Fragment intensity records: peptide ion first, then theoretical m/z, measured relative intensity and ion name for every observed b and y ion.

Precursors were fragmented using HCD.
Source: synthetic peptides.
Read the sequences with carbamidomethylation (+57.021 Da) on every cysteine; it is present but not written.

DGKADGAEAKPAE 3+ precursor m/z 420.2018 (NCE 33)
148.060(260) (y1)
173.056(49) (b2)
219.098(111) (y2)
272.622(43) (b6++)
301.151(38) (b3)
316.150(999) (y3)
372.188(162) (b4)
444.245(173) (y4)
487.215(99) (b5)
515.282(327) (y5)
544.236(421) (b6)
572.286(45) (y12++)
615.273(225) (b7)
644.325(165) (y6)
744.316(40) (b8)

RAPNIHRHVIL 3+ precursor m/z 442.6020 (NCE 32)
132.102(105) (y1)
228.146(38) (b2)
245.186(65) (y2)
423.246(230) (b7++)
439.241(134) (b4)
491.776(999) (b8++)
541.310(577) (b9++)
597.852(46) (b10++)
774.473(61) (y6)

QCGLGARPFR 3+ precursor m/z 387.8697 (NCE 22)
175.119(14) (y1)
210.124(5) (y3++)
288.174(9) (y4++)
289.096(17) (b2)
322.187(2) (y2)
323.693(33) (y5++)
352.204(509) (y6++)
408.746(110) (y7++)
419.240(38) (y3)
437.256(999) (y8++)
494.245(4) (b9++)
517.272(144) (y9++)

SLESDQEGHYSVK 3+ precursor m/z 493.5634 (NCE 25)
147.113(61) (y1)
201.123(248) (b2)
246.181(17) (y2)
317.171(6) (y5++)
330.166(27) (b3)
333.213(39) (y3)
345.682(16) (y6++)
410.203(9) (y7++)
474.233(51) (y8++)
496.277(49) (y4)
531.746(87) (y9++)
575.262(393) (y10++)
633.336(24) (y5)
639.784(999) (y11++)
690.357(92) (y6)
696.326(37) (y12++)
819.400(57) (y7)
947.458(18) (y8)
1062.485(20) (y9)
1149.517(6) (y10)

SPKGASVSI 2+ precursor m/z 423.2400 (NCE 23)
132.102(382) (y1)
185.092(31) (b2)
219.134(917) (y2)
313.187(13) (b3)
314.177(19) (b7++)
357.693(122) (b8++)
379.724(33) (y8++)
405.234(46) (y4)
441.246(51) (b5)
528.278(110) (b6)
627.346(999) (b7)
661.388(16) (y7)
714.378(489) (b8)

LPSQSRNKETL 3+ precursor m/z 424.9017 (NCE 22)
132.102(14) (y1)
211.144(27) (b2)
233.150(18) (y2)
335.188(3) (b6++)
362.192(3) (y3)
424.235(5) (y7++)
488.265(11) (y8++)
520.778(8) (b9++)
531.781(233) (y9++)
571.302(53) (b10++)
580.307(999) (y10++)
847.463(6) (y7)
975.522(5) (y8)

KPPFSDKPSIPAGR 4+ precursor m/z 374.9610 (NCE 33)
175.119(333) (y1)
200.619(650) (y4++)
226.155(170) (b2)
232.140(190) (y2)
303.178(821) (y3)
323.208(47) (b3)
400.230(999) (y4)
449.245(9) (b8++)
470.276(36) (b4)
492.761(52) (b9++)
513.314(34) (y5)
549.303(13) (b10++)
600.346(44) (y6)
672.335(168) (b6)
697.399(31) (y7)
800.430(55) (b7)

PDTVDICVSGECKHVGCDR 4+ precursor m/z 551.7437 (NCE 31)
175.119(125) (y1)
213.087(75) (b2)
314.135(60) (b3)
406.510(22) (y10+++)
413.203(51) (b4)
435.521(124) (y11+++)
468.543(50) (y12+++)
507.198(194) (y4)
516.229(113) (y8++)
521.887(82) (y13+++)
528.230(418) (b5)
606.266(120) (y5)
609.261(307) (y10++)
630.947(33) (y16+++)
641.314(237) (b6)
652.777(999) (y11++)
664.629(27) (y17+++)
702.311(501) (y12++)
743.325(193) (y6)
782.327(174) (y13++)
801.345(79) (b7)
871.420(53) (y7)
896.382(67) (y15++)
1031.451(27) (y8)

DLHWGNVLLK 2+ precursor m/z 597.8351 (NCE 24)
147.113(115) (y1)
229.118(17) (b2)
260.197(104) (y2)
366.177(423) (b3)
373.281(34) (y3)
411.698(15) (b7++)
468.240(28) (b8++)
472.349(9) (y4)
483.780(999) (y8++)
524.782(10) (b9++)
540.322(235) (y9++)
552.257(102) (b4)
586.392(13) (y5)
609.278(13) (b5)
643.414(242) (y6)
723.321(19) (b6)
822.389(85) (b7)
829.493(423) (y7)
935.473(123) (b8)
966.552(47) (y8)
1048.557(72) (b9)

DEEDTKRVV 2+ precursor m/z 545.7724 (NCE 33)
118.086(38) (y1)
217.155(54) (y2)
245.077(999) (b2)
301.703(203) (y5++)
359.216(150) (y6++)
373.256(306) (y3)
374.119(119) (b3)
423.738(491) (y7++)
437.699(218) (b7++)
487.233(129) (b8++)
488.259(412) (y8++)
489.146(78) (b4)
501.351(290) (y4)
590.194(45) (b5)
602.398(795) (y5)
717.425(970) (y6)
846.468(952) (y7)
874.390(56) (b7)
973.458(12) (b8)
975.511(17) (y8)

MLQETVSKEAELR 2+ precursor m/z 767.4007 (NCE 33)
175.119(168) (y1)
245.132(226) (b2)
288.203(456) (y2)
373.190(301) (b3)
416.730(36) (y7++)
417.246(58) (y3)
466.264(11) (y8++)
488.283(207) (y4)
502.233(121) (b4)
516.788(95) (y9++)
581.309(94) (y10++)
603.281(71) (b5)
617.325(295) (y5)
645.338(370) (y11++)
701.880(274) (y12++)
745.420(252) (y6)
789.381(13) (b7)
832.452(999) (y7)
931.521(537) (y8)
1032.568(814) (y9)
1117.556(15) (b10)
1161.611(724) (y10)
1246.598(38) (b11)
1289.670(321) (y11)
1402.754(34) (y12)

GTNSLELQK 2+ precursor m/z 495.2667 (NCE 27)
147.113(274) (y1)
159.076(365) (b2)
273.119(46) (b3)
275.171(143) (y2)
360.151(88) (b4)
388.255(235) (y3)
416.232(122) (y7++)
466.756(55) (y8++)
473.235(21) (b5)
517.298(502) (y4)
602.278(17) (b6)
630.382(511) (y5)
715.362(27) (b7)
717.414(725) (y6)
831.457(999) (y7)
843.421(34) (b8)

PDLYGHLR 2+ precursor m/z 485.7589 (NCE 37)
175.119(418) (y1)
213.087(999) (b2)
241.645(15) (y4++)
288.203(111) (y2)
323.177(38) (y5++)
326.171(170) (b3)
425.262(81) (y3)
482.283(539) (y4)
645.347(680) (y5)
758.431(584) (y6)
873.458(693) (y7)